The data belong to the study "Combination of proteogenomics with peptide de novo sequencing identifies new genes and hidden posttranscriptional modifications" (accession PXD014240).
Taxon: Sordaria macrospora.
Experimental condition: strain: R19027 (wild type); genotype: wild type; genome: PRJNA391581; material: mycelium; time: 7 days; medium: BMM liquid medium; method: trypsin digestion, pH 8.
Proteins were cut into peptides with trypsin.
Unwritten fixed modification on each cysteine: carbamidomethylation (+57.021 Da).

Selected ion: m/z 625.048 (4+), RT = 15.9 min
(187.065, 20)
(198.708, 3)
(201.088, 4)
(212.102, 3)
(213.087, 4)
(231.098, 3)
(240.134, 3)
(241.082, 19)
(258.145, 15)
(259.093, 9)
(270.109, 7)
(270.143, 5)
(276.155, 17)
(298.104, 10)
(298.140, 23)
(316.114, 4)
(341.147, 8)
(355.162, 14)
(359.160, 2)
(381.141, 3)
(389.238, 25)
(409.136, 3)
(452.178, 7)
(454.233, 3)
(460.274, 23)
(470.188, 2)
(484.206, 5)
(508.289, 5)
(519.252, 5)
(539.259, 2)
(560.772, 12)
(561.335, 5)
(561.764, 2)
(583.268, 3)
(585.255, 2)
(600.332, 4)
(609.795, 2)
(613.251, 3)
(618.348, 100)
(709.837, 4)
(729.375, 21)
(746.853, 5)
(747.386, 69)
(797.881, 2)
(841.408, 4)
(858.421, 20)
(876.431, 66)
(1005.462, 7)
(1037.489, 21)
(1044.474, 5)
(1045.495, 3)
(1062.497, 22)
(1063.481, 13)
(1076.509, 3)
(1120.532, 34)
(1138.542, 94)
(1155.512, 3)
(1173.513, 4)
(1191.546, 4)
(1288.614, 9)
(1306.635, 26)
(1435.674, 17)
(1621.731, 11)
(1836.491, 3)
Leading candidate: LKEHGANGTETPAEGEEEGTALEK
Probability correct: 99%
Elemental formula: C103H165N29O43
Monoisotopic mass: 2496.1616 Da
Cleavages seen: 12 of 23
Protein match: dynamin GTPase (SMACR_08468, A0A8S8ZH50)
Precursor neutral mass: 2496.163 Da
Fragment assignments: 276.155 [y2], 389.238 [y3], 460.274 [y4], 618.348 [y6], 747.386 [y7], 876.431 [y8], 1005.462 [y9], 1062.497 [y10], 1191.546 [y11], 508.289 [b4], 1037.489 [b10], 519.252 [b10(2+)], 1138.542 [b11], 1306.635 [b13], 1435.674 [b14], 746.853 [b15(2+)], 1621.731 [b16], 258.145 [y2-18], 600.332 [y6-18], 729.375 [y7-18], 858.421 [y8-18], 1044.474 [y10-18], 1173.513 [y11-18], 1120.532 [b11-18], 560.772 [b11-18(2+)], 609.795 [b12-17(2+)], 1288.614 [b13-18], 709.837 [b14-17(2+)], 201.088 [internal AE], 213.087 [internal TE-18], 231.098 [internal TE], 241.082 [internal EE-18], 259.093 [internal EE], 270.143 [internal TPA], 298.104 [internal EGE-18], 298.140 [internal PAE], 316.114 [internal EGE], 355.162 [internal PAEG]